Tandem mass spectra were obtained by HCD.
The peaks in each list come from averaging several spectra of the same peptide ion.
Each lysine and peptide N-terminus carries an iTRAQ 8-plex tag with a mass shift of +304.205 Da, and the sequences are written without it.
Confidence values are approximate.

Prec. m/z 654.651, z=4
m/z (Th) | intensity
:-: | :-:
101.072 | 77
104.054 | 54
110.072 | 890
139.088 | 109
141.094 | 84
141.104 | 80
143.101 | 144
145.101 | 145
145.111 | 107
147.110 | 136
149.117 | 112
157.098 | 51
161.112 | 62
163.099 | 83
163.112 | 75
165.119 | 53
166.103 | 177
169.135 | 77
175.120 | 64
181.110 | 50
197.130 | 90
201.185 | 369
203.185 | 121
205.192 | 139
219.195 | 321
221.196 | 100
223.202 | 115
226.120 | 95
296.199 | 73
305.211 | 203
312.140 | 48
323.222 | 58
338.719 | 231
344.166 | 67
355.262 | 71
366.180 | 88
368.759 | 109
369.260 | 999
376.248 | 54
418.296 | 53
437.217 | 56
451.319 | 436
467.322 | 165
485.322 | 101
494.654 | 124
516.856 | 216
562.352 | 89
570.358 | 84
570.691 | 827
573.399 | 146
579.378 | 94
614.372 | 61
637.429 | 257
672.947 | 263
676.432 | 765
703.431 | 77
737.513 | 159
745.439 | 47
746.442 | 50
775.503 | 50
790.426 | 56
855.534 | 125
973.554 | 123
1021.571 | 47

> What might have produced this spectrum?
KPVVLQAHLDMVPQK
Confidence: 0.99

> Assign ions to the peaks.
Q immonium 101.072; M immonium 104.054; H immonium 110.072; int. PV-CO 169.135; int. PV 197.130; int. PQ 226.120; int. PVV 296.199; intact tag 305.211; y3++ 338.719; int. HLD 366.180; b1++ 369.260; int. AHLD 437.217; y1 451.319; b3++ 467.322; b8+++ 494.654; b4++ 516.856; y2-NH3 562.352; b10+++ 570.691; b5++ 573.399; y2 579.378; b11+++ 614.372; b6++ 637.429; b7++ 672.947; y3 676.432; b1 737.513; y4 775.503; b10++ 855.534; y6 1021.571